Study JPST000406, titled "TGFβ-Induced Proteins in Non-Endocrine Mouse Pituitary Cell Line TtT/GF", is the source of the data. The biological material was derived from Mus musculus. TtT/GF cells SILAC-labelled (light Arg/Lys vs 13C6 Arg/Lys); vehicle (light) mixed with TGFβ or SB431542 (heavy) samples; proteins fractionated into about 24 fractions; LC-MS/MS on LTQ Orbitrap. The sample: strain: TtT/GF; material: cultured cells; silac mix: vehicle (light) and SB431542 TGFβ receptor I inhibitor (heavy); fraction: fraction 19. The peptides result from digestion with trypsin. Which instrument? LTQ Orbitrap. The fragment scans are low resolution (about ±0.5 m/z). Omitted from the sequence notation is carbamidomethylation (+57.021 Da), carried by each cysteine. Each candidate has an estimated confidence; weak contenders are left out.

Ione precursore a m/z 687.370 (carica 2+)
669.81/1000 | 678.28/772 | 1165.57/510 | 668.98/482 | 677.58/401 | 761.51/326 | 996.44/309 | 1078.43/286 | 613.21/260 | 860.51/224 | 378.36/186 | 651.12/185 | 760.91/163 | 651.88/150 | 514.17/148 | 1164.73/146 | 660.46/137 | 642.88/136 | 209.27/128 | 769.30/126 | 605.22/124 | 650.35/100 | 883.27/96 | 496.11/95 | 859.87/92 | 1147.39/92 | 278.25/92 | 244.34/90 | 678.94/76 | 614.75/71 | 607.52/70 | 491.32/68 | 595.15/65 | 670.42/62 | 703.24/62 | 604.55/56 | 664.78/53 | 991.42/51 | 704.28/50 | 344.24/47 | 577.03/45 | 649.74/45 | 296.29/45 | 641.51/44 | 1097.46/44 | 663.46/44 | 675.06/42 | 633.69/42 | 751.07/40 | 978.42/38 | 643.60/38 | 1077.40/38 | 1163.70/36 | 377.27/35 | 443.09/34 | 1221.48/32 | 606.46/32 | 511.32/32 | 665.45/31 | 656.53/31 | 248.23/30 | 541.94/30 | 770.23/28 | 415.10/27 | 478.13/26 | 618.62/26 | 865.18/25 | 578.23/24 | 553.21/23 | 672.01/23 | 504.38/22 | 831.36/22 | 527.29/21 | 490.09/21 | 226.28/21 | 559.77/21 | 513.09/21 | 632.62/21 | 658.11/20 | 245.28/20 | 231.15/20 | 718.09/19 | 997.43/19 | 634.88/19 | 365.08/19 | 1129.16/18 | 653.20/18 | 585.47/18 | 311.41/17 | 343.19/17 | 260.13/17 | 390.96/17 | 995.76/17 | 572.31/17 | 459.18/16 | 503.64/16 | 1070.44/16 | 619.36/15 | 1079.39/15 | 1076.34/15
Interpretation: AHSSMVGVNLPQK(+6)
Match confidence: 0.99
Alternatives: none found
Modifications: a heavy SILAC label on K13 | Calculated monoisotopic mass: 1372.7228 Da | Share of listed intensity explained: 46% | Backbone bonds with an ion: 10 of 12 | Source protein: Phosphoglycerate kinase 1 (Pgk1, P09411) | Species: Mus musculus | Order taken from the database: A1-H2, P11-Q12
Fragment ions: 209.27 b2; 278.25 b3-18; 378.36 y3; 491.32 y4; 496.11 b5-18; 514.17 b5; 595.15 b6-18; 605.22 y5; 613.21 b6; 642.88 y12-18^2; 670.42 b7; 678.28 p-18^2; 761.51 y7; 769.30 b8; 770.23 b8 isotope; 860.51 y8; 883.27 b9; 978.42 b10-18; 991.42 y9; 996.44 b10; 997.43 b10 isotope; 1078.43 y10; 1079.39 y10 isotope; 1165.57 y11; 1221.48 b12